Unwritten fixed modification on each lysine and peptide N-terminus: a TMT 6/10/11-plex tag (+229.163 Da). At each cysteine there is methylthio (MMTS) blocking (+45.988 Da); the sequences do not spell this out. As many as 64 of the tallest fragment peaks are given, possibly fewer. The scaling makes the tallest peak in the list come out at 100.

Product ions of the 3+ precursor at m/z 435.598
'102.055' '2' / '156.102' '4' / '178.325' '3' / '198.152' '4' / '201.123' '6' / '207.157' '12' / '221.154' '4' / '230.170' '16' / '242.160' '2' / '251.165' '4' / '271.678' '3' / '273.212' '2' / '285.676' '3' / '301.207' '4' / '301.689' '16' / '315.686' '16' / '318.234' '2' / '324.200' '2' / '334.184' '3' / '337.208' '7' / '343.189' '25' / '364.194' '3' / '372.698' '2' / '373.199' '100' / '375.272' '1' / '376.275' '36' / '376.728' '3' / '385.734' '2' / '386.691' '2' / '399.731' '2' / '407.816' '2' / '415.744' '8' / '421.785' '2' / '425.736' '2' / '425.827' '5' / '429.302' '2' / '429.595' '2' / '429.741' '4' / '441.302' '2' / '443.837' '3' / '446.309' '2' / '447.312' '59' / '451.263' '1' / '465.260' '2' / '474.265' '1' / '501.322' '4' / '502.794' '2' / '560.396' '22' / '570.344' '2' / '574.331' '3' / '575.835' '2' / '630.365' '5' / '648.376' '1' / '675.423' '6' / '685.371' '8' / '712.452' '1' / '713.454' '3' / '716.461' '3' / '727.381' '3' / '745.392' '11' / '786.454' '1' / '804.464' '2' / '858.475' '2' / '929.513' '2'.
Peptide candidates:
#1 SIAEDLAK [99%]
Modifications: only the fixed ones; Molecular formula: C52[13C]8H103N11[15N]2O18; Theoretical neutral mass: 1303.7753 Da; Matched intensity: 38%; Bonds covered: 5 of 7; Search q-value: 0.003; Source protein: AKNA domain containing 1 (Aknad1, E9Q8N6); Measured neutral mass: 1303.772 Da; Stretches of unproven order: S1-A3
Peak annotations:
102.055: immonium E
230.170: whole tag
376.275: y1
429.302: y2-H2O
429.595: parent-H2O^3
429.741: y6-NH3^2
447.312: y2
501.322: b3
560.396: y3
630.365: b4
675.423: y4
727.381: b5-H2O
745.392: b5
786.454: y5-H2O
804.464: y5
858.475: b6
929.513: b7

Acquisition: The biological source of the sample is Mus musculus. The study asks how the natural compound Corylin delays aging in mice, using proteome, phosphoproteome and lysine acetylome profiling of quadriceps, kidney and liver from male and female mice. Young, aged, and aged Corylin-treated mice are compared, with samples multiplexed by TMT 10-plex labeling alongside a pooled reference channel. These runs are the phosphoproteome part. Sample details: strain: C57BL/6J; material: quadriceps muscle; extract: TiO2 phosphopeptide enrichment (acetyl-lysine flow-through); sex: female; mixed groups: young, aged, aged + Corylin, pooled reference. The peptides come from proteins digested with trypsin. For these measurements the instrument was Orbitrap Fusion Lumos.